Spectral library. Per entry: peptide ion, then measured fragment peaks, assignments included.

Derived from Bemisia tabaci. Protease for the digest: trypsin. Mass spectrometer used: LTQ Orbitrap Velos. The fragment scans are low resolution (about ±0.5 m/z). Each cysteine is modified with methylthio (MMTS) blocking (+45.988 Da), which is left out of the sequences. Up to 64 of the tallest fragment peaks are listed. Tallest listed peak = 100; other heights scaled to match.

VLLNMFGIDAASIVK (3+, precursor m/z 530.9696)
203.1	8	?
251.3	10	?
286.4	4	?
352.6	17	y7++
359.9	7	?
388.6	9	b7++
409.1	14	y8++
416.6	4	?
422.5	4	?
431.1	24	?
433.5	12	?
437.3	8	y9++
440.4	5	b4
445.1	22	b8++
446.5	29	?
502.3	9	?
503.3	4	?
510.7	14	y10++
512.3	6	?
513.2	10	?
517.3	46	y5
518.4	9	y5 iso1
519.2	4	?
521.5	4	?
537.7	8	b10++
543.3	4	?
554.3	4	b5-NH3
564.3	4	b11-H2O++
571.3	31	b5
572.3	5	b5 iso1
573.3	13	b11++
576.3	4	y11++
588.4	32	y6
589.4	6	y6 iso1
616.8	6	b12++
633.5	5	y12++
664.3	14	b13-H2O++
665.0	6	?
667.4	4	?
673.2	6	?
680.7	5	?
685.4	4	?
689.8	21	y13++
690.4	10	?
701.4	6	b6-NH3
703.4	100	y7
704.4	19	y7 iso1
713.9	4	b14-H2O++
718.4	15	b6
719.3	5	b6 iso1
723.1	37	b14++
758.4	35	?
759.4	6	?
775.4	39	b7
776.5	11	b7 iso1
782.4	38	?
783.4	12	?
816.5	4	y8
871.5	6	b8-NH3
873.5	16	y9
888.5	9	b8
889.5	4	b8 iso1
1003.4	9	b9
1074.4	4	b10
ID confidence: almost certain

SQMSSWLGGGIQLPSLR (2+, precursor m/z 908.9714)
472.4	89	y4
473.4	18	y4 iso1
585.4	42	y5
586.4	8	y5 iso1
671.3	7	?
689.3	11	b6-H2O
707.2	10	b6
713.5	47	y6
714.5	12	y6 iso1
784.4	6	?
785.4	8	?
801.6	15	y15++
802.3	21	b7-H2O
803.4	11	?
804.4	5	?
805.2	5	?
811.4	5	?
815.8	16	?
820.4	25	b7
821.3	9	b7 iso1
826.6	12	y7
827.4	4	y7 iso1
844.2	5	?
850.5	5	?
859.5	8	b8-H2O
860.5	7	?
877.4	7	b8
878.5	6	?
883.5	16	y8
884.6	9	y8 iso1
891.5	4	?
899.8	7	?
900.4	7	?
940.5	30	y9
941.6	12	y9 iso1
955.7	4	?
991.4	5	b10
997.5	100	y10
998.5	50	y10 iso1
999.4	8	?
1042.8	4	?
1086.5	12	b11-H2O
1087.3	23	b11-NH3
1104.4	17	b11
1105.4	12	b11 iso1
1110.5	37	y11
1111.6	24	y11 iso1
1214.5	6	b12-H2O
1215.5	8	b12-NH3
1232.5	18	b12
1233.5	9	b12 iso1
1296.7	11	y12
1297.6	8	y12 iso1
1309.4	4	?
1310.6	5	?
1327.5	16	b13-H2O
1328.4	16	b13-H2O iso1
1329.4	6	?
1345.5	54	b13
1346.5	37	b13 iso1
1347.5	11	?
1383.6	6	y13
1470.6	5	?
1642.6	6	b16
ID confidence: almost certain

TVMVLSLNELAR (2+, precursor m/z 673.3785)
246.3	11	y2
332.4	14	?
403.4	6	?
413.4	9	?
431.3	22	b4
488.3	11	y4
516.3	8	a5
526.3	24	b5-H2O
527.3	8	b5-H2O iso1
544.3	23	b5
545.3	9	b5 iso1
564.5	5	?
565.4	5	?
573.5	51	y10++
574.5	9	?
602.3	41	y5
603.3	16	y5 iso1
606.1	5	?
613.3	10	b6-H2O
614.3	6	?
630.4	6	?
631.3	13	b6
645.3	5	?
646.3	6	?
649.5	7	?
651.5	6	?
652.5	6	?
655.6	24	?
656.4	18	?
661.7	5	?
662.5	5	?
664.6	40	parent-H2O++
665.4	7	?
698.5	5	?
715.4	28	y6
716.4	12	y6 iso1
726.4	19	b7-H2O
727.4	8	b7-H2O iso1
735.3	6	?
736.2	16	?
744.2	12	b7
771.0	7	?
802.4	100	y7
803.4	39	y7 iso1
804.6	8	?
805.6	11	?
821.7	5	?
830.5	9	?
858.4	6	b8
871.5	6	?
887.5	6	?
896.5	19	?
897.4	5	?
915.5	62	y8
916.5	30	y8 iso1
1014.4	19	y9
1015.4	9	y9 iso1
1082.3	6	?
1083.3	6	?
1100.5	16	b10
1101.5	11	b10 iso1
1145.5	18	y10
1146.5	16	y10 iso1
1171.4	10	b11
ID confidence: almost certain

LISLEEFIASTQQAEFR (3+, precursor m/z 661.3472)
227.2	3	b2
322.5	7	?
431.8	2	?
451.4	10	y3
466.0	4	?
475.2	7	?
483.9	8	y8++
501.3	6	?
509.0	7	?
516.3	2	?
519.4	10	y9++
522.2	9	y4
523.2	3	y4 iso1
556.4	3	b5
566.8	3	?
576.0	9	y10++
593.9	10	b11-H2O++
626.2	3	?
640.9	4	?
643.0	3	?
643.7	14	?
644.4	6	?
645.4	4	?
649.6	100	y11++
650.4	15	?
651.4	7	?
667.2	3	?
695.0	3	?
719.4	3	?
731.0	9	b13++
760.8	3	?
766.3	8	b14++
767.0	9	?
778.4	9	y6
779.5	6	y6 iso1
790.4	4	?
805.9	2	?
814.5	3	?
825.4	3	?
831.2	11	b15++
832.3	14	b7
833.4	5	b7 iso1
835.2	3	?
844.1	3	?
852.0	3	?
860.6	25	?
861.5	4	?
869.6	12	y15-H2O++
870.5	4	?
878.6	20	y15++
879.4	7	?
897.5	3	?
905.0	6	?
927.5	2	?
930.5	5	?
931.4	3	?
945.4	9	b8
946.5	5	b8 iso1
966.4	6	y8
967.4	3	y8 iso1
998.5	3	?
1016.4	8	b9
1017.5	6	b9 iso1
1037.5	5	y9
ID confidence: almost certain

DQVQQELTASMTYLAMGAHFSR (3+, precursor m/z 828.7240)
244.1	7	?
343.4	5	b3
354.5	5	?
501.3	6	?
614.2	6	?
615.4	6	?
622.0	7	?
666.5	14	?
674.3	7	y6
708.7	11	?
710.3	9	b6-H2O
714.8	8	y19+++
728.3	6	b6
736.5	14	y13++
742.1	9	?
747.7	7	?
760.3	15	?
772.1	17	y14++
778.7	5	?
790.6	8	y21+++
795.7	5	?
796.8	8	?
797.5	15	?
805.5	7	y7
806.4	6	?
810.3	8	?
811.4	10	?
812.4	5	?
813.8	10	?
816.3	10	?
817.1	27	?
819.3	6	?
820.3	6	?
870.7	50	?
871.5	19	?
872.4	5	?
876.4	5	y8
879.0	44	y16++
925.7	21	b17-H2O++
926.4	13	?
927.0	9	?
934.7	72	b17++
935.6	39	?
943.6	54	y17++
991.2	48	?
992.0	23	?
995.1	7	?
998.7	16	y18-H2O++
999.4	6	?
1007.5	93	y18++
1062.7	29	y19-H2O++
1063.4	12	?
1064.7	19	?
1065.6	11	?
1071.5	100	y19++
1103.4	5	?
1116.5	5	?
1120.0	11	?
1121.1	74	y20++
1138.5	5	?
1139.5	25	?
1140.5	6	?
1151.4	7	?
1152.5	8	y10
ID confidence: almost certain